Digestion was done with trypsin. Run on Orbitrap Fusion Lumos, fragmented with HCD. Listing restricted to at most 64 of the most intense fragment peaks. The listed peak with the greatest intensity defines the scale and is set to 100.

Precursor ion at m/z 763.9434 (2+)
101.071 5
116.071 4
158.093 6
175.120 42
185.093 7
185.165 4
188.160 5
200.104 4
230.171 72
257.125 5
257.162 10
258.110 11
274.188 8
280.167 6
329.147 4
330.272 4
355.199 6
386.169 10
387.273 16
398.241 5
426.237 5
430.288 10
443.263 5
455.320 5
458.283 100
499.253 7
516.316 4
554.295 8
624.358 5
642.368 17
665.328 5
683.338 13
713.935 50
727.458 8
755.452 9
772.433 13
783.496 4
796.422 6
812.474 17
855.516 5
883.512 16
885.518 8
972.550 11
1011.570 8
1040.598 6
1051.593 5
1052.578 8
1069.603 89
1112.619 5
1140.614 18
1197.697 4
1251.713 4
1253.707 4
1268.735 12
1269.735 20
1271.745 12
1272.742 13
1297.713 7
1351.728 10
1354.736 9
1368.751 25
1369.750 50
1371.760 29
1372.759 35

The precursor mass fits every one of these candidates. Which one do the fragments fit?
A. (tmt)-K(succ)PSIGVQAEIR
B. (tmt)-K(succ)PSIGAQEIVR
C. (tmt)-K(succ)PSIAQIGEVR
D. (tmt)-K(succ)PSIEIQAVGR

Selected: B, (tmt)-K(succ)PSIGAQEIVR. In terms of matched b and y ions, the counts are 10 for A, 17 for B, 11 for C and 9 for D.

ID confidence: very likely, 90%
Peak labels:
101.07 → immonium Q
158.09 → y1-NH3
175.12 → y1
185.09 → PS internal
200.10 → AQ internal
230.17 → whole tag
257.13 → GAQ internal
257.16 → y2-NH3
258.11 → QE internal
274.19 → y2
329.15 → AQE internal
355.20 → PSIG internal
386.17 → GAQE internal
387.27 → y3
426.24 → PSIGA internal
430.29 → a1
443.26 → y8++
458.28 → b1
516.32 → y4
554.30 → PSIGAQ internal
624.36 → b3-H2O
642.37 → b3
727.46 → a4
755.45 → b4
772.43 → y7
812.47 → b5
855.52 → a6
883.51 → b6
885.52 → y8
972.55 → y9
1011.57 → b7
1051.59 → y10-H2O
1052.58 → y10-NH3
1069.60 → y10
1112.62 → a8
1140.61 → b8
1253.71 → b9